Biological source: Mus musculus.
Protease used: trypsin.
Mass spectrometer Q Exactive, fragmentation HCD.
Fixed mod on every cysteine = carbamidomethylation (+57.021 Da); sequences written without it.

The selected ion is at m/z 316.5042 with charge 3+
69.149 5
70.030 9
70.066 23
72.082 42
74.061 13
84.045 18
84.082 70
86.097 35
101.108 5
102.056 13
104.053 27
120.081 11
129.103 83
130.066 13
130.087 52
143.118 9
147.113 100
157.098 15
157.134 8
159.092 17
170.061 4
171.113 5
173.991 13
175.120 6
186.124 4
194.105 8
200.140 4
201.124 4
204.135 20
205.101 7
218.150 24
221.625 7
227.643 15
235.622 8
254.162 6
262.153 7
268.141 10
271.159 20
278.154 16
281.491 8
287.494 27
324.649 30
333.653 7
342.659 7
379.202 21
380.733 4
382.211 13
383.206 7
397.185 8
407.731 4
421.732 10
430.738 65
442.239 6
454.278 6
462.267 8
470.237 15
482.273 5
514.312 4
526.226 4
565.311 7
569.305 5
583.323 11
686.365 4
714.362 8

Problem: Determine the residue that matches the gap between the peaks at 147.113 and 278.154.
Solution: Measured gap 131.041 versus residue mass 131.040: a match to methionine (M).

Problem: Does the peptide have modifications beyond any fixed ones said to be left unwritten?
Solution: The answer is no.

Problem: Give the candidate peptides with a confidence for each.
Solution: SPREVTMK
Probability: 99%

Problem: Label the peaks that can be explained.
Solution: 70.066 [Imm-P], 72.082 [Imm-V], 74.061 [y1++], 84.045 [Imm-E-H2O], 84.082 [Imm-K-NH3], 101.108 [Imm-K], 102.056 [Imm-E], 104.053 [Imm-M], 129.103 [y1-H2O], 130.087 [y1-NH3], 147.113 [y1], 157.098 [a2], 201.124 [internal-VT], 235.622 [b4++], 254.162 [internal-PR], 278.154 [y2], 287.494 [y7+++], 379.202 [y3], 382.211 [y6++], 383.206 [internal-PRE], 421.732 [y7-H2O++], 430.738 [y7++], 442.239 [a4], 470.237 [b4], 482.273 [internal-PREV], 569.305 [b5], 583.323 [internal-PREVT], 714.362 [internal-PREVTM]